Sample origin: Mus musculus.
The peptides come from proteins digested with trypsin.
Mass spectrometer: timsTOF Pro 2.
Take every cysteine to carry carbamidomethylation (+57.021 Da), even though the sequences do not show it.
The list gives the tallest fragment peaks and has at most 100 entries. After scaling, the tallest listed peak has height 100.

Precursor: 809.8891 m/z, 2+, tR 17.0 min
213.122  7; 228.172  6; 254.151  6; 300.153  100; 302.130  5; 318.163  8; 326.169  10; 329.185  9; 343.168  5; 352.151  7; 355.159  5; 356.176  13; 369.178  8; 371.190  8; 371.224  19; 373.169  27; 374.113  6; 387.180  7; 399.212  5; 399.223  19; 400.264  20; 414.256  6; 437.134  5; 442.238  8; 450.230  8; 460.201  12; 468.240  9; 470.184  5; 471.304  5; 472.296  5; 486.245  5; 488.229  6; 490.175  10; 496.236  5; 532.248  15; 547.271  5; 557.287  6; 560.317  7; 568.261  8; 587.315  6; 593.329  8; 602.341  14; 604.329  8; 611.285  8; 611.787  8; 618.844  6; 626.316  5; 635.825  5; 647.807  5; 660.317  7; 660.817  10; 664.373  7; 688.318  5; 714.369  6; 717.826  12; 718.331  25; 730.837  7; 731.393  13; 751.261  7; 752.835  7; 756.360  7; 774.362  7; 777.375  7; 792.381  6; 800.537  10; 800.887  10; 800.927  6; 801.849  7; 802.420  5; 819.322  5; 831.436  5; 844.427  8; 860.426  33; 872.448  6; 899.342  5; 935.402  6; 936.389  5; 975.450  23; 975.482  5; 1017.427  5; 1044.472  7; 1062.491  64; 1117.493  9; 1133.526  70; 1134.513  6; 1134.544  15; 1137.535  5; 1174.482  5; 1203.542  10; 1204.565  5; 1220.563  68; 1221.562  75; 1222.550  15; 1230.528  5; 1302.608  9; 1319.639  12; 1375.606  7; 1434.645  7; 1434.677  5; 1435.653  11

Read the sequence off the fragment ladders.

Neutral precursor mass: 1617.764 Da, from m/z 809.8891 at charge 2+.

y-ion ladder, read starting at the C-terminus, from H2O plus a proton (19.018):
y? 400.264: +381.246 = a gap, not read here
y? 471.304: +71.040 = A
y? 602.341: +131.037 = M
y? 731.393: +129.052 = E
y? 860.426: +129.033 = E
y? 975.450: +115.024 = D
y? 1062.491: +87.041 = S
y? 1133.526: +71.035 = A
y? 1220.563: +87.037 = S
y? 1319.639: +99.076 = V
From the final y ion to the whole peptide (MH+): 299.13 = a gap, not read here

b series, N-terminal end first, starting from the mass of a proton (1.007):
b? 300.153: +299.146 = a gap that may be L/I + W (this step gives no order)
b? 399.223: +99.070 = V
b? 486.245: +87.022 = S
b? 557.287: +71.042 = A
b? 1017.427: +460.140 = a gap, not read here
b? 1375.606: +358.179 = a gap, not read here
Going from the last b ion to the whole peptide (MH+ minus water): 225.15 = a gap that may be K + P (this step gives no order)

The complement of y 400.264 lies 156.09 from b 1375.606: R

Partial sequence: [gap 299.146]VSASDEEMAR[gap 225.15].

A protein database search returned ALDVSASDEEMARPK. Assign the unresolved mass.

299.146: ALD, 299.148 by calculation
225.15: PK, 225.148 by calculation
Total: 1617.767 Da calculated, 1617.764 Da from the precursor.

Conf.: 99%
What each peak is:
y3	400.264
y4	471.304
y5	602.341
y6	731.393
y7	860.426
y8	975.450
y8++	488.229
y9	1062.491
y10	1133.526
y11	1220.563
y12	1319.639
y12++	660.317
y13	1434.645
y13++	717.826
y14++	774.362
b3	300.153
b4	399.223
b5	486.245
b6	557.287
b10	1017.427
b13	1375.606
b13++	688.318
y6-NH3	714.369
y9-H2O	1044.472
y11-NH3	1203.542
y12-NH3	1302.608
b5-H2O	468.240
b7-H2O	626.316
prec-H2O++	800.887
internal DVS	302.130
internal DVSA	373.169
y12++ isotope	660.817
y11 isotope	1221.562
y13 isotope	1435.653